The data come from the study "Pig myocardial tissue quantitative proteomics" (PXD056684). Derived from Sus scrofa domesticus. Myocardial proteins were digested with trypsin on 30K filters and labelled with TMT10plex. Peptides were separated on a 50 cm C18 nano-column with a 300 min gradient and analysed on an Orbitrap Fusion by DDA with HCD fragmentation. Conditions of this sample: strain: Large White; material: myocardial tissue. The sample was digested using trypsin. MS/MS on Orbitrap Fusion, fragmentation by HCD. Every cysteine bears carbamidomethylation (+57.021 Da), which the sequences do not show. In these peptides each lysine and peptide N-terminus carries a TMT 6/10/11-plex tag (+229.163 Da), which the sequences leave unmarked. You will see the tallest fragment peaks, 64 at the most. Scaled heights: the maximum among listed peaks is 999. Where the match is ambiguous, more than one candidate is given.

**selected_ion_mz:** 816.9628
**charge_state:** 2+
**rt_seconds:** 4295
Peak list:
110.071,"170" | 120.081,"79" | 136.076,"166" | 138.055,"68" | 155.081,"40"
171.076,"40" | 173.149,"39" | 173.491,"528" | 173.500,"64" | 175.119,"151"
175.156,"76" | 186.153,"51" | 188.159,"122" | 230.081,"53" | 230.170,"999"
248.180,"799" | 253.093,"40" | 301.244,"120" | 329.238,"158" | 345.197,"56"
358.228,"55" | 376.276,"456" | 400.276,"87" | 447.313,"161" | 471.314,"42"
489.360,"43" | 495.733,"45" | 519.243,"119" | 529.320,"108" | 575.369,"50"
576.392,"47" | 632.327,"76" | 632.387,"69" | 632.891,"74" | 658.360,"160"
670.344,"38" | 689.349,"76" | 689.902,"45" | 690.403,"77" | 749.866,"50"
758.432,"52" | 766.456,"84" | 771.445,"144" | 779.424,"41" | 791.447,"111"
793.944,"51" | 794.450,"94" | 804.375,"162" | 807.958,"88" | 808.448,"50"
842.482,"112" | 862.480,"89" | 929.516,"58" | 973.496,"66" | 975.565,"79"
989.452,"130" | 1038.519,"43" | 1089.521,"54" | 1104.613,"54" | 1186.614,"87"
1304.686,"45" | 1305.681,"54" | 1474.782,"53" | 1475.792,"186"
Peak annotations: {"376.276": "y1 +K", "447.313": "y2 +A", "575.369": "y3 +Q", "791.447": "y5 +SE", "862.480": "y6 +A", "975.565": "y7 +L", "1104.613": "y8 +E", "1304.686": "y10 +AE", "329.238": "b1 +V", "400.276": "b2 +A", "529.320": "b3 +E", "658.360": "b4 +E", "771.445": "b5 +L", "842.482": "b6 +A", "929.516": "b7 +S", "1186.614": "b9 +EQ", "301.244": "a1", "807.958": "prec-H2O++", "808.448": "prec-NH3++", "230.170": "intact tag", "1305.681": "y10 13C"}
Putative peptide: VAEELASEQAK
Conf.: 99%
Next best: -
Monoisotopic mass: 1631.9136 Da | Mass error: -1.6 ppm | Backbone bonds with an ion: 10 of 10 | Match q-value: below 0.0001